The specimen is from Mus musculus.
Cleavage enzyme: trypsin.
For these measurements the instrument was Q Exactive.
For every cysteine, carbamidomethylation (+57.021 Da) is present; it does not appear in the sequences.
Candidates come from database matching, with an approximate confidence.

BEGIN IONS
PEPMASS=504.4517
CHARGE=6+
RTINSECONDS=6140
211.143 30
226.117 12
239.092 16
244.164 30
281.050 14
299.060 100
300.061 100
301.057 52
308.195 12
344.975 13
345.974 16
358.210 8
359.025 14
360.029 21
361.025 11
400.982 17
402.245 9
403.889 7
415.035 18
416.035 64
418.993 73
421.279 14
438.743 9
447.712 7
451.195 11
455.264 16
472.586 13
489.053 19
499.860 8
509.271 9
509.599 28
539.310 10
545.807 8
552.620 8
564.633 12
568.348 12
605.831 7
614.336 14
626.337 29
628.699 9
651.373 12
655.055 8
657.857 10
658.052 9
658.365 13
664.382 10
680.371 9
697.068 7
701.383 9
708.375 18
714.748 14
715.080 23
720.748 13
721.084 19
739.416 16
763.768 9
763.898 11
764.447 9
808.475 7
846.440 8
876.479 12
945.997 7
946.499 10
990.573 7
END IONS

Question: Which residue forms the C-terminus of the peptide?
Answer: Arginine [R].

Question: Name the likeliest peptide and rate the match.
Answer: IPPLFPQKPLSLFQTSHTLHLSHLNR, probability 0.99

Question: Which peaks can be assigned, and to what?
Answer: 211.143 is b2, 308.195 is b3, 358.210 is internal PLF, 402.245 is y3, 421.279 is b4, 438.743 is y7++, 455.264 is internal PPLF, 472.586 is y12+++, 539.310 is y4, 545.807 is y9++, 568.348 is b5, 605.831 is y10-NH3++, 614.336 is y10++, 626.337 is y5, 657.857 is y11++, 680.371 is internal PPLFPQ, 708.375 is y12++, 739.416 is y6, 763.898 is y13-NH3++, 876.479 is y7, 945.997 is y16++, 946.499 is y16++ M+1

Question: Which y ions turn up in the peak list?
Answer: y3, y4, y5, y6, y7, y9, y10, y11, y12 and y16.